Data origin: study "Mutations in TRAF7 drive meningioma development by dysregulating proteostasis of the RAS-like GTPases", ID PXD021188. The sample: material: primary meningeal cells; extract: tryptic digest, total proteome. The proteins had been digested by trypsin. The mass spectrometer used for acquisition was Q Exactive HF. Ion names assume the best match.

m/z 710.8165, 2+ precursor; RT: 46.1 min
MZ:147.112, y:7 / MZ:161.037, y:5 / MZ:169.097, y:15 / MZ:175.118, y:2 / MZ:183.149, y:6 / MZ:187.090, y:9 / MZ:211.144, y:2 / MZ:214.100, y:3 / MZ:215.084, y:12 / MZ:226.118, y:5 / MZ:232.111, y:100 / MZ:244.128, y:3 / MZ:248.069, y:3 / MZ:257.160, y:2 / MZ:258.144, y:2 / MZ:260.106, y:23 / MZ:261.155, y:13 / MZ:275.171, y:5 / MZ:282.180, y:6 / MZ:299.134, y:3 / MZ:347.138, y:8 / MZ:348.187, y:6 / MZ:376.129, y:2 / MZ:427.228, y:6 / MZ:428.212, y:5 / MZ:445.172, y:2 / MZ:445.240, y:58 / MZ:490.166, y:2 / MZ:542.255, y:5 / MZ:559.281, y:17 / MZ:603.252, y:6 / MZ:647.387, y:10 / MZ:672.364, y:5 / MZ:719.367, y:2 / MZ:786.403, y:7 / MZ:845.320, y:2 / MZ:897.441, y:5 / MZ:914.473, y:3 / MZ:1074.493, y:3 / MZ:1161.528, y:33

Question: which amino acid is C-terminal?
Lysine (K)

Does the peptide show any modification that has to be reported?
Yes. Present: carbamidomethylation on C1 and carbamidomethylation on C4.

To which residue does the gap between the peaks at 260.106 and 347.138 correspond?
A gap of 87.032 fits serine (S), residue mass 87.032.

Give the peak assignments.
147.112 y1 +K, 261.155 y2 +N, 348.187 y3 +S, 445.240 y4 +P, 559.281 y5 +N, 672.364 y6 +L, 786.403 y7 +N, 914.473 y8 +Q, 1074.493 y9 +C[Carbamidomethyl], 1161.528 y10 +S, 260.106 b2 +C[Carbamidomethyl]V, 347.138 b3 +S, 244.128 y2-NH3, 427.228 y4-H2O, 428.212 y4-NH3, 542.255 y5-NH3, 897.441 y8-NH3, 845.320 b7-NH3, 232.111 a2, 248.069 int. SC[Carbamidomethyl], 299.134 int. NPS, 376.129 int. SC[Carbamidomethyl]Q, 490.166 int. SC[Carbamidomethyl]QN

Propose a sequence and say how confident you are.
1) C[Carbamidomethyl]VSC[Carbamidomethyl]QNLNPSNK - near certain, 99%

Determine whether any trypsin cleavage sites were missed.
Zero.